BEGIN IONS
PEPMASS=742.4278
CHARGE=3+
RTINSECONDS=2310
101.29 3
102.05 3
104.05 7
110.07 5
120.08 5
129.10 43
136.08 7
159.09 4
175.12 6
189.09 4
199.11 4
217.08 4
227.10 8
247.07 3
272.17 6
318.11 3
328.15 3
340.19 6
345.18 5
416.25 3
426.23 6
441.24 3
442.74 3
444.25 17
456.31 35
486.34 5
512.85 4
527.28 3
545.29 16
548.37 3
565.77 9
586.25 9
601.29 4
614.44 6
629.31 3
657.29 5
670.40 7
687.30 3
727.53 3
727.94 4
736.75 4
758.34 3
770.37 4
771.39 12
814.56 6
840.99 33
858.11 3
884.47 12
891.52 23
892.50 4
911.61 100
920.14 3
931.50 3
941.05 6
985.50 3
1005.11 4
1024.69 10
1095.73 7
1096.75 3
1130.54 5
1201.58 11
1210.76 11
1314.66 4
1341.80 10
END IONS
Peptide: SEKVTPEIMDALPSLKLVVR, probability 99%
Error: +5.2 ppm | Bonds covered: 15 of 19 | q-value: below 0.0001 | Organism: Akkermansia muciniphila | Stretches of unproven order: S1-E2, P6-E7, L17-V19
Labelled peaks: imm E (102.05); imm M (104.05); y1 (175.12); a2 (189.09); internal TP (199.11); b2 (217.08); internal PE (227.10); internal MD (247.07); internal MDA (318.11); b3-NH3 (328.15); internal PEI (340.19); b3 (345.18); a4 (416.25); b4-H2O (426.23); internal TPEI (441.24); b8++ (442.74); b4 (444.25); y8++ (456.31); y4 (486.34); y9++ (512.85); b5-H2O (527.28); b5 (545.29); y10++ (548.37); b10++ (565.77); internal PEIMD (586.25); b11++ (601.29); y5 (614.44); internal PEIMDA (657.29); y18+++ (670.40); y6 (727.53); y13++ (727.94); p-NH3+++ (736.75); b7 (771.39); y7 (814.56); y15++ (840.99); b8 (884.47); y16++ (891.52); y8 (911.61); y17++ (941.05); y9 (1024.69); y10 (1095.73); b10 (1130.54); b11 (1201.58); y11 (1210.76); b12 (1314.66); y12 (1341.80)

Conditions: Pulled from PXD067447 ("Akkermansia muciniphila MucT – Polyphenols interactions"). The sample comes from Akkermansia muciniphila ATCC BAA-835. Sample details: strain: MucT (ATCC BAA-835); material: cells; medium: basal medium; treatment: vehicle control; time: 21 h. Digestion: trypsin. Fragmentation was carried out by HCD, with Orbitrap Exploris 480 as the instrument.